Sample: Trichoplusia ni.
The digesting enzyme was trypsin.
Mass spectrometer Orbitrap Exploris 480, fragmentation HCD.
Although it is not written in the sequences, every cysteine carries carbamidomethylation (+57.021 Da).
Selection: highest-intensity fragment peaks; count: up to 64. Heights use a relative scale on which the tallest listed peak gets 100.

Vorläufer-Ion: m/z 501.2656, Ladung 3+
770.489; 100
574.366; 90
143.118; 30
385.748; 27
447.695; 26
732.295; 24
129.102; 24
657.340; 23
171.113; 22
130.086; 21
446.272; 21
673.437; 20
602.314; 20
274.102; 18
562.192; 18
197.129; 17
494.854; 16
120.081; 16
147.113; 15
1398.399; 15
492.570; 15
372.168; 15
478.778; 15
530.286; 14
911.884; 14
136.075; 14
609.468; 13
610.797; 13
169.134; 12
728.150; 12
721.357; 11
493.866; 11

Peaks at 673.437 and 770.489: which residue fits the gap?
Observed 97.052, residue mass 97.053, matched to proline (P).

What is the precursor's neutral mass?
1500.775 Da, from (m/z − 1.00728) × 3.

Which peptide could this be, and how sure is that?
VAQCSGEPVTVARK, firm

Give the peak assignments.
129.102 is y1-H2O, 130.086 is y1-NH3, 143.118 is a2, 147.113 is y1, 169.134 is internal PV-CO, 171.113 is b2, 197.129 is internal PV, 274.102 is internal SGE, 385.748 is y7 2+, 478.778 is y9 2+, 574.366 is y5, 602.314 is y11 2+, 657.340 is y12-H2O 2+, 673.437 is y6, 732.295 is b7, 770.489 is y7